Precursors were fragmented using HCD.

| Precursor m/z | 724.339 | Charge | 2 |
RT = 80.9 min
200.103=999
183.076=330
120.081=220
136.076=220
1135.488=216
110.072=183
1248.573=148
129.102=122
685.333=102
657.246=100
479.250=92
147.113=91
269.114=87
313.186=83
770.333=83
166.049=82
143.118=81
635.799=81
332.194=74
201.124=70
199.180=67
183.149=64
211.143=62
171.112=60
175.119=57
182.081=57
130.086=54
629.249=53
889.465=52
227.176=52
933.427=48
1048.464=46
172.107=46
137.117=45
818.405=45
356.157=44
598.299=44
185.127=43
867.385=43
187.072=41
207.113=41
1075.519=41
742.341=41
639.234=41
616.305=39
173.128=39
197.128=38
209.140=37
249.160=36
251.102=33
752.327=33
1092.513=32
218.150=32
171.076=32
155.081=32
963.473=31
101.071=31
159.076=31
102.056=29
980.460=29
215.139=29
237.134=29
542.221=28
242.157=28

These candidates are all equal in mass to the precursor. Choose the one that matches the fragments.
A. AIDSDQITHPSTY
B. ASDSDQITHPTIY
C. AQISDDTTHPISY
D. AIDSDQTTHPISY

C: AQISDDTTHPISY.

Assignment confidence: 99%
Fragment matches: 200.103 b2, 183.076 b2-NH3, 136.076 Y immonium, 1135.488 y10, 110.072 H immonium, 1248.573 y11, 479.250 y4, 269.114 y2, 313.186 b3, 201.124 int(IS), 183.149 int(PI-CO), 211.143 int(PI), 182.081 y1, 933.427 y8, 1048.464 y9, 172.107 a2, 818.405 y7, 598.299 y5-H2O, 616.305 y5, 173.128 int(IS-CO), 251.102 y2-H2O, 101.071 Q immonium